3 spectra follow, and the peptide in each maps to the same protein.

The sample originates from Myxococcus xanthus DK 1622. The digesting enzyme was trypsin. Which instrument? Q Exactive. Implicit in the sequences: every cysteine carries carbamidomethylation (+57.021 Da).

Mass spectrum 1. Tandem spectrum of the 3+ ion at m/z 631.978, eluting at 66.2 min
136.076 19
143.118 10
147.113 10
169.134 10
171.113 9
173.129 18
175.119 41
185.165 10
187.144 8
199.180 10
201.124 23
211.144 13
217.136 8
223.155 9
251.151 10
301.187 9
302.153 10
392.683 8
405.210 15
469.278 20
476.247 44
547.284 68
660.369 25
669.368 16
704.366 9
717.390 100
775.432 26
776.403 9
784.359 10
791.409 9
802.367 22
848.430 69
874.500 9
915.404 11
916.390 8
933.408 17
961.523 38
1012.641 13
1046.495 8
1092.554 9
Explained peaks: 175.119 = y1 | 405.210 = y3 | 476.247 = y4 | 547.284 = y5 | 660.369 = y6 | 717.390 = y7 | 848.430 = y8 | 961.523 = y9 | 1092.554 = y10 | 201.124 = b2 | 802.367 = b9 | 933.408 = b10 | 1046.495 = b11 | 784.359 = b9-H2O | 915.404 = b10-H2O | 916.390 = b10-NH3 | 173.129 = a2 | 143.118 = int. GL-CO | 171.113 = int. GL | 302.153 = int. LMG
Sequence: LSGGGSNTQMLMGLAATER - secure, 99%

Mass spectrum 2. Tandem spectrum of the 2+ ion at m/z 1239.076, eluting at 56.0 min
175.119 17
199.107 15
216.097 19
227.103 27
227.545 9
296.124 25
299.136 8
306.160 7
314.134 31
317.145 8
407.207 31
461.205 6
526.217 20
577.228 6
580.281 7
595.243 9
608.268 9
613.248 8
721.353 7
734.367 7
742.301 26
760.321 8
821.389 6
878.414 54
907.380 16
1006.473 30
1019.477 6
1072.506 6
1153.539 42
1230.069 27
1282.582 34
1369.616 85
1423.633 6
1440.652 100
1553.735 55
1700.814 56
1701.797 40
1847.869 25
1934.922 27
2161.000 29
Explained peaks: 175.119 = y1 | 306.160 = y2 | 407.207 = y3 | 734.367 = y6 | 821.389 = y7 | 878.414 = y8 | 1006.473 = y9 | 1153.539 = y10 | 1282.582 = y11 | 1369.616 = y12 | 1440.652 = y13 | 1553.735 = y14 | 1700.814 = y15 | 1847.869 = y16 | 2161.000 = y19 | 216.097 = b2 | 317.145 = b3 | 1423.633 = y13-NH3 | 299.136 = b3-H2O | 526.217 = b5-NH3 | 613.248 = b6-NH3 | 760.321 = b7-NH3 | 907.380 = b8-NH3 | 1019.477 = b9-H2O | 1230.069 = precursor-H2O++ | 199.107 = int. TP | 227.103 = int. PE | 296.124 = int. PES-H2O | 314.134 = int. PES | 461.205 = int. PESF | 608.268 = int. PESFF | 721.353 = int. PESFFL
Sequence: QSTPESFFLASEFQGSNNVTMR - secure, 99%

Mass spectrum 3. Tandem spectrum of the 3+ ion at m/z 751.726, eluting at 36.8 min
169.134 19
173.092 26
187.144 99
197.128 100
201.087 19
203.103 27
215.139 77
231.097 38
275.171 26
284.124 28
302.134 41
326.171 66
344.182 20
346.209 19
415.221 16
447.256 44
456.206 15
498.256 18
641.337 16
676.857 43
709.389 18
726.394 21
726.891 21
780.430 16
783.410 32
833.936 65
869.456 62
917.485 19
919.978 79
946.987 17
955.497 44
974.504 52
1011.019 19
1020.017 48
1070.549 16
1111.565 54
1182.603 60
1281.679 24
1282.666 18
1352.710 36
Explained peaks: 275.171 = y3 | 346.209 = y4 | 447.256 = y5 | 709.389 = y7 | 780.430 = y8 | 917.485 = y9 | 974.504 = y10 | 1111.565 = y11 | 1182.603 = y12 | 1281.679 = y13 | 641.337 = y13++ | 1352.710 = y14 | 676.857 = y14++ | 726.394 = y15++ | 783.410 = y16++ | 833.936 = y17++ | 869.456 = y18++ | 919.978 = y19++ | 955.497 = y20++ | 1020.017 = y21++ | 1070.549 = y22++ | 215.139 = b2 | 344.182 = b3 | 415.221 = b4 | 946.987 = y20-NH3++ | 1011.019 = y21-H2O++ | 197.128 = b2-H2O | 326.171 = b3-H2O | 498.256 = b5-H2O | 187.144 = a2 | 173.092 = int. AT | 201.087 = int. EA | 203.103 = int. TE-CO | 231.097 = int. TE | 284.124 = int. TEA-H2O | 302.134 = int. TEA | 726.891 = y15++ isotope
Sequence: LTEATATNVAVAHGHAYVTAGAK - secure, 99%

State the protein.
Lipoprotein (MXAN_2423, Q1D9N0).

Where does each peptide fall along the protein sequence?
LSGGGSNTQMLMGLAATER (75-93), QSTPESFFLASEFQGSNNVTMR (94-115), LTEATATNVAVAHGHAYVTAGAK (172-194).

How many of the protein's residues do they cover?
The protein has 487 residues and they cover 64 of them (13%).